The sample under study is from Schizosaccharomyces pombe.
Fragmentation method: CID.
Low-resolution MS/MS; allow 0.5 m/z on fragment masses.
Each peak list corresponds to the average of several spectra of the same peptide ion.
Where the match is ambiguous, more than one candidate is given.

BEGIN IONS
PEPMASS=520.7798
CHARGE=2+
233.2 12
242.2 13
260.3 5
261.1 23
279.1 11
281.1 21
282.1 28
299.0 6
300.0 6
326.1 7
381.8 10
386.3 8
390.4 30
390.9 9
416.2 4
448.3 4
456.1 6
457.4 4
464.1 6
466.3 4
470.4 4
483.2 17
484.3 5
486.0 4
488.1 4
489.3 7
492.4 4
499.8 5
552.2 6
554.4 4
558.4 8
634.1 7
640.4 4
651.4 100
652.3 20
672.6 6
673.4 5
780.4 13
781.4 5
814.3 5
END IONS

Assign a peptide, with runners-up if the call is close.
IFEPAPPGGR
Probability correct: 99%
Could also be: n/a

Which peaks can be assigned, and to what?
y7+ 651.4
b3+ 390.4
b2+ 261.1
y7+ iso1 652.3
y5+ 483.2
y5++ 242.2
y8+ 780.4
a2+ 233.2
y8-H2O++ 381.8
y8++ 390.9
y4+ 386.3
b5+ 558.4
y8+ iso1 781.4
y5+ iso1 484.3
y6+ 554.4
y5-NH3+ 466.3

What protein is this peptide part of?
Pre-mRNA-splicing factor ATP-dependent RNA helicase prp22 (prp22, O42643), residues 770 to 779.

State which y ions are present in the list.
y4, y5, y6, y7 and y8.